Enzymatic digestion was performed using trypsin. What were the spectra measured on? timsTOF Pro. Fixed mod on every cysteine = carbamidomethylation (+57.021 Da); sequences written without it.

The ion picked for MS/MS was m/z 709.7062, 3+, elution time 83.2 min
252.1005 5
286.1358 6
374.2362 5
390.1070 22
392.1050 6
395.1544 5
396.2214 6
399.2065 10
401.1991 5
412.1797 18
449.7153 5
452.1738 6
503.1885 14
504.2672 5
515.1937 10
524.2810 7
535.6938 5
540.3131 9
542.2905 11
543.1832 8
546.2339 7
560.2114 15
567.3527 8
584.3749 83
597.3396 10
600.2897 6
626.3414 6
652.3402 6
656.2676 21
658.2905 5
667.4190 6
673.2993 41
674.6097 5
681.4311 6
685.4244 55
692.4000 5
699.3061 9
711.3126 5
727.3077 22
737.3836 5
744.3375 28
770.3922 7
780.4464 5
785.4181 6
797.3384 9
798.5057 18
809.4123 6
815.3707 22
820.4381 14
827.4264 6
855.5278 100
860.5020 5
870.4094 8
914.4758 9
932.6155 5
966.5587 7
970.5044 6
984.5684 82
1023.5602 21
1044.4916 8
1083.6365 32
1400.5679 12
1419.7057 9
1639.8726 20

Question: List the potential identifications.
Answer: DNCIGLAATQVEGITPLNLK, probability 99%

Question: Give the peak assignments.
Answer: 374.2362 -> y3, 390.1070 -> b3, 401.1991 -> internal EGIT, 503.1885 -> b4, 543.1832 -> b5-17, 560.2114 -> b5, 567.3527 -> y5-17, 584.3749 -> y5, 597.3396 -> y11-18^2, 656.2676 -> b6-17, 667.4190 -> y6-18, 673.2993 -> b6, 685.4244 -> y6, 692.4000 -> y13^2, 727.3077 -> b7-17, 744.3375 -> b7, 798.5057 -> y7, 815.3707 -> b8, 855.5278 -> y8, 860.5020 -> y17-18^2, 966.5587 -> y9-18, 984.5684 -> y9, 1083.6365 -> y10

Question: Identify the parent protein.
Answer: C3/C5 convertase (LOC115204449, A0A673WEB9, Salmo trutta), residues 653 to 672.

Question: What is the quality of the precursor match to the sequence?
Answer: The calculated value is m/z 709.7087, and the resulting error is -3.5 ppm.